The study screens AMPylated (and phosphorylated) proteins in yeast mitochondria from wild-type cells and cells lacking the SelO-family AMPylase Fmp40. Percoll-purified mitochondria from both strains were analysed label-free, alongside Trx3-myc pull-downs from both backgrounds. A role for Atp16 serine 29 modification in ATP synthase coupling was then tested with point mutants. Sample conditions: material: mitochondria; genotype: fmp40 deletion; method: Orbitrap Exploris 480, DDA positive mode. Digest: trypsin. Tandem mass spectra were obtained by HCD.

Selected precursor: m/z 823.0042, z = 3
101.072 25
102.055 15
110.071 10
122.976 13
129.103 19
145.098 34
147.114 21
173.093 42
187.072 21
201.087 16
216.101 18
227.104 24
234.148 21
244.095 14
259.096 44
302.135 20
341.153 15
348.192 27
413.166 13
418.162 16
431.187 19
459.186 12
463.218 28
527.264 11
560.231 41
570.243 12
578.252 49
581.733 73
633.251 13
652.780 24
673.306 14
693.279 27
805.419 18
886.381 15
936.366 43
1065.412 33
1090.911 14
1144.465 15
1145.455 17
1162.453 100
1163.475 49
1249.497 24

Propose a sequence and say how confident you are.
- TAEEELSSGGEQSPENEDDNDSK, very high, 99%

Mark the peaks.
101.07 immonium Q, 102.06 immonium E, 129.10 y1-H2O+, 145.10 a2+, 147.11 y1+, 173.09 b2+, 187.07 internal GE, 201.09 internal AE, 216.10 internal QS, 227.10 internal PE, 234.15 y2+, 244.10 internal EN, 259.10 internal EE, 302.14 b3+, 413.17 b4-H2O+, 431.19 b4+, 463.22 y4+, 560.23 b5+, 578.25 y5+, 581.73 y10++, 673.31 b6+, 693.28 y6+, 886.38 b9-H2O+, 936.37 y8+, 1065.41 y9+, 1144.47 y10-H2O+, 1145.46 y10-NH3+, 1162.45 y10+, 1249.50 y11+

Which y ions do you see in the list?
y1, y2, y4, y5, y6, y8, y9, y10 and y11.

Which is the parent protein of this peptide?
Mitochondrial intermembrane space import and assembly protein 40 (MIA40, A6ZZD0), residues 82 to 104.